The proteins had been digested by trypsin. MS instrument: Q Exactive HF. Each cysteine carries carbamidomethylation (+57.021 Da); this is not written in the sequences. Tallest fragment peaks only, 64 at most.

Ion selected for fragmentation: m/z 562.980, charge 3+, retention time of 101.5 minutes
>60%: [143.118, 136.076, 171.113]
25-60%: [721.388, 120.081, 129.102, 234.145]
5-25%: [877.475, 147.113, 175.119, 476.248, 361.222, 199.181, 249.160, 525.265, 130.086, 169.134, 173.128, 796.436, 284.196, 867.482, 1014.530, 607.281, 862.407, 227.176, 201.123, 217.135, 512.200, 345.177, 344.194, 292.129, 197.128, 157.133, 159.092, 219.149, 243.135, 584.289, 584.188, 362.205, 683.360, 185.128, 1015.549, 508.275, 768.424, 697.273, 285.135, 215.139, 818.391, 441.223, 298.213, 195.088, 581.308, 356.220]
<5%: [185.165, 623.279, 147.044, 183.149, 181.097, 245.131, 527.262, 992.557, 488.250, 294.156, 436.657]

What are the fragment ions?
y1 +K at 147.113; y2 +S at 234.145; y3 +Q at 362.205; y4 +Y at 525.265; y6 +PV at 721.388; y8 +GV at 877.475; y9 +H at 1014.530; y10²⁺ +F at 581.308; b2 +VA at 171.113; b3 +L at 284.196; b8 at 867.482; y1-H2O at 129.102; y1-NH3 at 130.086; y3-H2O at 344.194; y3-NH3 at 345.177; a2 at 143.118; int AL-CO at 157.133; int VP-CO at 169.134; int AL at 185.128; int HG at 195.088; int VP at 197.128; int LL-CO at 199.181; int LE-CO at 215.139; int LL at 227.176; int LE at 243.135; int FH at 285.135; int YQ at 292.129; int HGV at 294.156; int ALL at 298.213; int LLE at 356.220; int FHGV at 441.223; int PVYQ at 488.250; int LEFH at 527.262; immonium F at 120.081; immonium Y at 136.076

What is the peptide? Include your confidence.
VALLEFHGVPVYQSK - 99%

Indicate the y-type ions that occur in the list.
y1, y2, y3, y4, y6, y8, y9 and y10.

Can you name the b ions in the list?
b2, b3 and b8.